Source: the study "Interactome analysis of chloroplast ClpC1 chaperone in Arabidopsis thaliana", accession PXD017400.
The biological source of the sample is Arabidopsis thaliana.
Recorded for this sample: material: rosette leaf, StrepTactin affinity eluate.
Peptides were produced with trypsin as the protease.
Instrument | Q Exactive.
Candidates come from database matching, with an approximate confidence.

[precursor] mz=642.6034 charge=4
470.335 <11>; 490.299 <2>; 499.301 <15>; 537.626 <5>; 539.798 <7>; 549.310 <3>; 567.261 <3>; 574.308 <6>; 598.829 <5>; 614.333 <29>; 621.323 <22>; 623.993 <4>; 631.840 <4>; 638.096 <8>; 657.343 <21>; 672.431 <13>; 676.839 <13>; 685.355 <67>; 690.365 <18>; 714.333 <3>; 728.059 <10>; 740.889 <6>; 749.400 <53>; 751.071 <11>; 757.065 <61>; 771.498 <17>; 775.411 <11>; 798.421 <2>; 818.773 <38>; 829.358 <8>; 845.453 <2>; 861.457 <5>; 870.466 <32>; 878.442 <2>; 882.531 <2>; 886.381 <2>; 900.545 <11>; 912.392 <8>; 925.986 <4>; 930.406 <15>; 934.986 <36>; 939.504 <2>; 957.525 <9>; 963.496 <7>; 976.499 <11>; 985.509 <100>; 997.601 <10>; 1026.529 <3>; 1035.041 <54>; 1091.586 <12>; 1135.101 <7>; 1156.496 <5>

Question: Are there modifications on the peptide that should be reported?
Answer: Yes, the peptide bears carbamidomethylation on K2.

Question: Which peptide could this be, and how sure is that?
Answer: IK(+57.02)SLVTEELKQYFRPEFLNR (strong)

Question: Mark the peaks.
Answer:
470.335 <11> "unassigned"; 490.299 <2> "unassigned"; 499.301 <15> "unassigned"; 537.626 <5> "y12+++"; 539.798 <7> "y8++"; 549.310 <3> "y4"; 567.261 <3> "unassigned"; 574.308 <6> "unassigned"; 598.829 <5> "unassigned"; 614.333 <29> "y19++++"; 621.323 <22> "y9++"; 623.993 <4> "unassigned"; 631.840 <4> "unassigned"; 638.096 <8> "parent-H2O++++"; 657.343 <21> "y15+++"; 672.431 <13> "unassigned"; 676.839 <13> "y10-NH3++"; 685.355 <67> "y10++"; 690.365 <18> "y16+++"; 714.333 <3> "unassigned"; 728.059 <10> "y17+++"; 740.889 <6> "y11-NH3++"; 749.400 <53> "y11++"; 751.071 <11> "unassigned"; 757.065 <61> "y18+++"; 771.498 <17> "unassigned"; 775.411 <11> "y6"; 798.421 <2> "unassigned"; 818.773 <38> "y19+++"; 829.358 <8> "unassigned"; 845.453 <2> "unassigned"; 861.457 <5> "y13-H2O++"; 870.466 <32> "y13++"; 878.442 <2> "unassigned"; 882.531 <2> "unassigned"; 886.381 <2> "unassigned"; 900.545 <11> "unassigned"; 912.392 <8> "unassigned"; 925.986 <4> "y14-H2O++"; 930.406 <15> "unassigned"; 934.986 <36> "y14++"; 939.504 <2> "b8-H2O"; 957.525 <9> "b8"; 963.496 <7> "unassigned"; 976.499 <11> "y15-H2O++"; 985.509 <100> "y15++"; 997.601 <10> "unassigned"; 1026.529 <3> "y16-NH3++"; 1035.041 <54> "y16++"; 1091.586 <12> "y17++"; 1135.101 <7> "y18++"; 1156.496 <5> "unassigned"